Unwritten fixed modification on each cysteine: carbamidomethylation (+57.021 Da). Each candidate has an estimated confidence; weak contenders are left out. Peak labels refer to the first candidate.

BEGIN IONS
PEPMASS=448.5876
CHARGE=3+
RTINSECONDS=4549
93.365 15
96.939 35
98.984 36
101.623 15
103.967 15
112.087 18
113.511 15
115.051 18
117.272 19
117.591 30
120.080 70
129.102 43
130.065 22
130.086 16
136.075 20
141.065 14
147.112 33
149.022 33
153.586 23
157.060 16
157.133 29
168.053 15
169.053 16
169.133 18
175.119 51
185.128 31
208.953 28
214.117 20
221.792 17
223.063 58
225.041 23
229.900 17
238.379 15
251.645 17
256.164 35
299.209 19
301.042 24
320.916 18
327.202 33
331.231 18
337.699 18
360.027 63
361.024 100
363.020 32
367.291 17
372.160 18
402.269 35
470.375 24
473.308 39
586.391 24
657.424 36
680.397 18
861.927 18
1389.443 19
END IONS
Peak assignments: b2 (115.05); y1-H2O (129.10); y1-NH3 (130.09); y1 (147.11); y3 (331.23); y4 (402.27); y5 (473.31); y6 (586.39); y7 (657.42)
Candidates, best first: {"GGSDLSAVALAAALK": "fairly confident, 90%"}
Modified residues: none
Precursor mass error: -3.5 ppm
Explained intensity: 18%
Protein's organism: Nitrospira moscoviensis
Order not fixed by the main ion series: S3-V8, A13-L14

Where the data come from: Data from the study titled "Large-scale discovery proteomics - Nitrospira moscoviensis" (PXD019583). This sample is of Nitrospira moscoviensis origin. Experimental condition: run type: fraction series; strain: M-1; genome: NZ_CP011801.1; material: cells; medium: NOB mineral salts medium with nitrite; setting: membrane bioreactor, steady state; extract: soluble protein fraction, high pH reversed-phase fractionated; fraction: high pH fraction 6. Peptides were generated by digestion with trypsin. The mass spectrometer used for acquisition was Q Exactive.